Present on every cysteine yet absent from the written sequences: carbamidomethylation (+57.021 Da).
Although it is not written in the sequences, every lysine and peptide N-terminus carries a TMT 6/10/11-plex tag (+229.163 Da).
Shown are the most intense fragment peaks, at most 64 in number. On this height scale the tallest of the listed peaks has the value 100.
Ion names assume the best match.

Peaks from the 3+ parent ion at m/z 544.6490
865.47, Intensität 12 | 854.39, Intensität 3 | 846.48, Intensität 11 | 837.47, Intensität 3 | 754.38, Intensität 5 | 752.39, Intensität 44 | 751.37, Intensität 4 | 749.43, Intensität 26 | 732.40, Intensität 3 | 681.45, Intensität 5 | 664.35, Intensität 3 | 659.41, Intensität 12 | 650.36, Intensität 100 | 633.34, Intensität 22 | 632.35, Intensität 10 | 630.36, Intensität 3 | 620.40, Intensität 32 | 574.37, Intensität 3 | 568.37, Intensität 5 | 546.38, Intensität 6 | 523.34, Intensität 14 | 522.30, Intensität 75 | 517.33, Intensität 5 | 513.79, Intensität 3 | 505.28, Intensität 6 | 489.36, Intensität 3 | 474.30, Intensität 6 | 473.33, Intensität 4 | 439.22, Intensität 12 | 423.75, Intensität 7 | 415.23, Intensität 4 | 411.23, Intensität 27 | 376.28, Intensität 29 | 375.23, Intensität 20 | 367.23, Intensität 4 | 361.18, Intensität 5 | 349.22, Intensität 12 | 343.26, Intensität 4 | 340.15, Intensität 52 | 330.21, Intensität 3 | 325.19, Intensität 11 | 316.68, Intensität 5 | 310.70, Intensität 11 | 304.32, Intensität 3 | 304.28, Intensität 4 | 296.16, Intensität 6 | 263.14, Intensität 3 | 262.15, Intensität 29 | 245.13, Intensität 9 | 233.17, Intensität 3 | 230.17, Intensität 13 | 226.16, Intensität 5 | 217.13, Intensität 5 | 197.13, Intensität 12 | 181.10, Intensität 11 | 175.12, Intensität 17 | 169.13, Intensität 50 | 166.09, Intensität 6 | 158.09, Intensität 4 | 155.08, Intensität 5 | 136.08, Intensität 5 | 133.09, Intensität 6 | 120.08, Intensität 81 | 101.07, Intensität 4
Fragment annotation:
376.28,y1+ +K
523.34,y2+ +F
620.40,y3+ +P
310.70,y3++
343.26,b1+ +I
474.30,b2+ +M
752.39,b4+ +YD
865.47,b5+ +I
837.47,a5+
505.28,internal IFPF
120.08,F immonium
136.08,Y immonium
230.17,cleaved tag
Leading candidate: IMYDIFPFK, very high, 99%
Molecular formula: C75[13C]8H124N12[15N]2O17S
Theoretical neutral mass: 1630.9199 Da
Explained intensity: 29%
Backbone bonds with an ion: 7 of 8

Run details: Material from Rattus norvegicus was analysed. Sample details: material: adenohypophysis; multiplexed conditions: negative control and GnRH (gonadorelin) treated. Digestion: trypsin. MS/MS on Q Exactive HF, fragmentation by HCD.